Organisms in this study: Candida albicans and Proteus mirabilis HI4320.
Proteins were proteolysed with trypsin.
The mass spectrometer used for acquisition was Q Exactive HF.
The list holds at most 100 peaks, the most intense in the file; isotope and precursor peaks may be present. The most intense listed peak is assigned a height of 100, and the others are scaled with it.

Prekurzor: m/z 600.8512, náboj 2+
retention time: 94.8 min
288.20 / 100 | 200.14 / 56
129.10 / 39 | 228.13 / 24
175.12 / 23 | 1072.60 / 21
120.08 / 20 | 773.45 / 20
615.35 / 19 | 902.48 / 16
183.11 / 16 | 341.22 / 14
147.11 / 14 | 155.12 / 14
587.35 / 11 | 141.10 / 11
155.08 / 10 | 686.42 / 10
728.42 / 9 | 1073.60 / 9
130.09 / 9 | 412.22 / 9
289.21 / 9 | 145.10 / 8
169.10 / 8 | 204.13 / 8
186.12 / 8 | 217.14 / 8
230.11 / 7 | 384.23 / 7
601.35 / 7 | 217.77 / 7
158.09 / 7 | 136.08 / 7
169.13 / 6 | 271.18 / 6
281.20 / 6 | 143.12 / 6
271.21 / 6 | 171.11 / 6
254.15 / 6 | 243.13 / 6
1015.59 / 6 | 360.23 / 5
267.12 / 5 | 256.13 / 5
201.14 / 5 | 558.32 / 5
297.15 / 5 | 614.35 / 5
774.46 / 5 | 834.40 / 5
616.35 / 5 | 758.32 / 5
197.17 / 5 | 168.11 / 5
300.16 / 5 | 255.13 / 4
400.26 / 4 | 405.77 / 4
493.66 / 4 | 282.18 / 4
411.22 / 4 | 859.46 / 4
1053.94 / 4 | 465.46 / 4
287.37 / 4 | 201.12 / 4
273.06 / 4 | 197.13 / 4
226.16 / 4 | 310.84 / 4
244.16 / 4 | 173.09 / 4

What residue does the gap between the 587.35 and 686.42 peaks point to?
Observed 99.07, residue mass 99.07, matched to valine (V).

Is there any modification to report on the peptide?
No reportable modification.

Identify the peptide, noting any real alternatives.
KGIESVLADLR - firm

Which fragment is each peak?
158.09 y1-17, 168.11 b2-18, 169.10 b2-17, 175.12 y1, 186.12 b2, 271.18 y2-17, 271.21 a3, 281.20 b3-18, 282.18 b3-17, 288.20 y2, 289.21 y2 M+1, 300.16 int(GIE), 411.22 b4-17, 587.35 y5, 614.35 b6, 686.42 y6, 773.45 y7, 774.46 y7 M+1, 1072.60 y10, 1073.60 y10 M+1

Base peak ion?
At m/z 288.20: y2, corresponding to the last 2 residues (LR), charge 1+.

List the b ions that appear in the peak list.
b2 and b6.

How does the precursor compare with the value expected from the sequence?
+0.4 ppm, based on a calculated m/z of 600.8510.

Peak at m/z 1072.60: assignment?
What appears at m/z 1072.60 is y10, namely the last 10 residues (GIESVLADLR), charge 1+.